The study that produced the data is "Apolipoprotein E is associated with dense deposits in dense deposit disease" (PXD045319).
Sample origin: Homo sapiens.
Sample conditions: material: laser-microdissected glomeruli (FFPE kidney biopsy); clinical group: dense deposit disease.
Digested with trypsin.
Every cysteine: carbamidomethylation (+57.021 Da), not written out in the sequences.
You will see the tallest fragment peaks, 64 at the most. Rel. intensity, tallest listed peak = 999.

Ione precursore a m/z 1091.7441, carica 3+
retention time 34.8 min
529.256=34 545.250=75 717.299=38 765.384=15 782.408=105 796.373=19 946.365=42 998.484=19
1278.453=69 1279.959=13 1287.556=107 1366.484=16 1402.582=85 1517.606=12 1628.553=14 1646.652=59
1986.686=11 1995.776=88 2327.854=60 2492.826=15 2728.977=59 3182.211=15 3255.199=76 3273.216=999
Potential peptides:
1. LRCN[+0.9840]GDNDCGDFSDEDDCESEPRPPCR	strong
Modifications: deamidation on N4
Elemental formula: C125H189N41O55S4
Calculated mass: 3272.2136 Da
Mass error: -0.9 ppm
Source protein: Complement component C9 (C9, P02748)
Species: Homo sapiens
Assignments:
529.256,y4
545.250,b4
717.299,b6
765.384,y6-NH3
782.408,y6
946.365,b8
998.484,y8
1278.453,b11
1287.556,y10
1402.582,y11
1517.606,y12
1646.652,y13
1986.686,b17
1995.776,y16
2327.854,y19
2728.977,y23
3273.216,p